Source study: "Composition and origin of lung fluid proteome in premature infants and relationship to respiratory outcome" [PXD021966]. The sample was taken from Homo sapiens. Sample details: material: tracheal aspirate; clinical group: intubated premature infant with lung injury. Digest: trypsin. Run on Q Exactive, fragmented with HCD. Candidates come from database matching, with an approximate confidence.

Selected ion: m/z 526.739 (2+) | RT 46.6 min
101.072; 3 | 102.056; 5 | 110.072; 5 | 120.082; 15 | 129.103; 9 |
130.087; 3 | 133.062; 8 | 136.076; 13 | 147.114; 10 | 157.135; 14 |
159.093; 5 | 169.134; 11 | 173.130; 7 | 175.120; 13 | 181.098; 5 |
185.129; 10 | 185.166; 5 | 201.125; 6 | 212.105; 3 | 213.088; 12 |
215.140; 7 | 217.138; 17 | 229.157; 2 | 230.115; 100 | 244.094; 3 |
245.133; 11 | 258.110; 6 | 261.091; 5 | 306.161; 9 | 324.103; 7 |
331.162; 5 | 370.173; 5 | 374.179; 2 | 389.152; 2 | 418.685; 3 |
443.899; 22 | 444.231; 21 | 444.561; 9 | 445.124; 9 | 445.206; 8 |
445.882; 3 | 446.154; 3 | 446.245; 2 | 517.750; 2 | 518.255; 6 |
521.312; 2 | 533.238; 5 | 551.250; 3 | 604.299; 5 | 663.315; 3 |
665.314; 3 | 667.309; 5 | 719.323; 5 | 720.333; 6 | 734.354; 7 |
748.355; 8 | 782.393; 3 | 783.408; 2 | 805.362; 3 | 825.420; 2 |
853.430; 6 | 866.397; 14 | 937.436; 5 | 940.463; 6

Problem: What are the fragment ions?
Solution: y1 +N = 133.062, y2 +P = 230.115, y3 +T = 331.162, y5 +YG = 551.250, b2 +LM = 245.133, b3 +E = 374.179, y2-H2O = 212.105, y2-NH3 = 213.088, y4-H2O = 370.173, y5-H2O = 533.238, b7-H2O = 805.362, a2 = 217.138, internal MEQ = 389.152, immonium Q = 101.072, immonium E = 102.056, immonium Y = 136.076

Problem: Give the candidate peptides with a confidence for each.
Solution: LMEQYGTPN 99%

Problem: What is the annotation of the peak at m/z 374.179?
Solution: The ion b3 accounts for m/z 374.179: the first 3 residues (LME), charge 1+.

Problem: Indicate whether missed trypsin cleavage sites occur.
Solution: None.

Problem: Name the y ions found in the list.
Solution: y1, y2, y3 and y5.